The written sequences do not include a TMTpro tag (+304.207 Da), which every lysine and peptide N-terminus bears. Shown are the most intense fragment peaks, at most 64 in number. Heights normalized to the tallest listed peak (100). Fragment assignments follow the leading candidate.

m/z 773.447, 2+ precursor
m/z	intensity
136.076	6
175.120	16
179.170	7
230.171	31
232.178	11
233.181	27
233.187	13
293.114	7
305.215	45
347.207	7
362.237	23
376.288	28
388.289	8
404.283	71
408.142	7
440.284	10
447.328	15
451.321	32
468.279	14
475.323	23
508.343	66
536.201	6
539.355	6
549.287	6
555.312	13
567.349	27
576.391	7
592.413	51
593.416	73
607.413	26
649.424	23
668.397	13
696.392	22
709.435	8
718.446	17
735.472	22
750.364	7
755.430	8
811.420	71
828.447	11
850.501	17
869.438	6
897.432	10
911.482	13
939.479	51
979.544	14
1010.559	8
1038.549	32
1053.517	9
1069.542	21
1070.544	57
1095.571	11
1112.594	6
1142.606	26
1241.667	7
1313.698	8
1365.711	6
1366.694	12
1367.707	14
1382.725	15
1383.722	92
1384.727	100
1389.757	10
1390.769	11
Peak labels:
451.32	y1
735.47	y3
850.50	y4
979.54	y5
1142.61	y6
404.28	b1
567.35	b2
696.39	b3
811.42	b4
1095.57	b6
718.45	y3-NH3
376.29	a1
539.36	a2
668.40	a3
408.14	YED internal
136.08	Imm-Y
305.22	intact tag
Sequence: VYEDRQK
ID confidence: fairly high
Alternative assignments: nothing close
Mods: only the fixed ones
Elemental formula: C56[13C]14H114N14[15N]4O20
Explained intensity: 30%
Cleavages seen: 5 of 6
Source protein: Palmdelphin (Palmd, Q9JHU2)
Observed mass: 1544.879 Da

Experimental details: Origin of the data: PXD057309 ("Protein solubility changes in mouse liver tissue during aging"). Sample source (organism): Mus musculus. Sample conditions: run type: fraction series; material: liver; fraction: 31. The proteins were cleaved with trypsin. The measurements used Orbitrap Exploris 480 as the mass spectrometer and HCD for fragmentation.